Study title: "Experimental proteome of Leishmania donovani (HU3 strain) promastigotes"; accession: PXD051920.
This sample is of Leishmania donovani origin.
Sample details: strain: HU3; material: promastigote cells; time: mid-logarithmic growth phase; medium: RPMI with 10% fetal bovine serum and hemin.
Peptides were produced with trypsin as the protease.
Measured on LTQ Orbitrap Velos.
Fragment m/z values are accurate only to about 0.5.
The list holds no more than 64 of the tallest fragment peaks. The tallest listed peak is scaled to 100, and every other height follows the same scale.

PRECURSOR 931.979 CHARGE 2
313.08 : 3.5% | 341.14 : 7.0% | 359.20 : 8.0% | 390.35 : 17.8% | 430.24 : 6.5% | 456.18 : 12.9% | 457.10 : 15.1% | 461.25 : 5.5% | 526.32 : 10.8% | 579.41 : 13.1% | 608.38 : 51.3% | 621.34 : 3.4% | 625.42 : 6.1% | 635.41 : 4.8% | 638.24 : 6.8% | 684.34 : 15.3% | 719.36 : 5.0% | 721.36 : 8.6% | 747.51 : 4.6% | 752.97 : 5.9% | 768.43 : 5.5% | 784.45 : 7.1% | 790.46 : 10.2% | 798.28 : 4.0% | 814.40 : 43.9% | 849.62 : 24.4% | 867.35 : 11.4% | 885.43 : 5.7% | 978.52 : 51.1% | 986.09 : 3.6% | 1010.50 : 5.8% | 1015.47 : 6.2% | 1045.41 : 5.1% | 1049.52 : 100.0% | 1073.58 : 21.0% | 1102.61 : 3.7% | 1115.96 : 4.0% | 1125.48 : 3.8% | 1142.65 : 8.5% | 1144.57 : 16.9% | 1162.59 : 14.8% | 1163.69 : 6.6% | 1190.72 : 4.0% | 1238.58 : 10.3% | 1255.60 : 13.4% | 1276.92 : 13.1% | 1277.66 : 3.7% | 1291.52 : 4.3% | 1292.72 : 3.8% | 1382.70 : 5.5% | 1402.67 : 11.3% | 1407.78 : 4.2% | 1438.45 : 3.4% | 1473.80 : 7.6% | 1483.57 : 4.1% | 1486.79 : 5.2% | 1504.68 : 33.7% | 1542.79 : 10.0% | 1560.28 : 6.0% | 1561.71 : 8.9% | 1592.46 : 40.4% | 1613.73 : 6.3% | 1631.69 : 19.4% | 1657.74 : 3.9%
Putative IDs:
#1 SAISPMNIAEQIFASAGR [99%]
PTMs: none
Molecular formula: C80H131N23O26S
Theoretical neutral mass: 1861.9356 Da
Matched intensity: 68%
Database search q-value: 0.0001
Stretches of unproven order: S1-S4, M6-N7, S15-A16, G17-R18
Annotated peaks: 390.35 (y4), 461.25 (y5 +A), 608.38 (y6 +F), 721.36 (y7 +I), 849.62 (y8 +Q), 978.52 (y9 +E), 1049.52 (y10 +A), 1162.59 (y11 +I), 1407.78 (y13 +MN), 1504.68 (y14 +P), 752.97 (y14^2), 359.20 (b4), 456.18 (b5 +P), 814.40 (b8 +MNI), 885.43 (b9 +A), 1142.65 (b11 +EQ), 1255.60 (b12 +I), 1402.67 (b13 +F), 1473.80 (b14 +A), 1631.69 (b16 +SA), 1144.57 (y11-18), 1486.79 (y14-18), 341.14 (b4-18), 684.34 (b7-17), 867.35 (b9-18), 1125.48 (b11-17), 1238.58 (b12-17), 1542.79 (b15-18), 1613.73 (b16-18), 1163.69 (y11 iso1)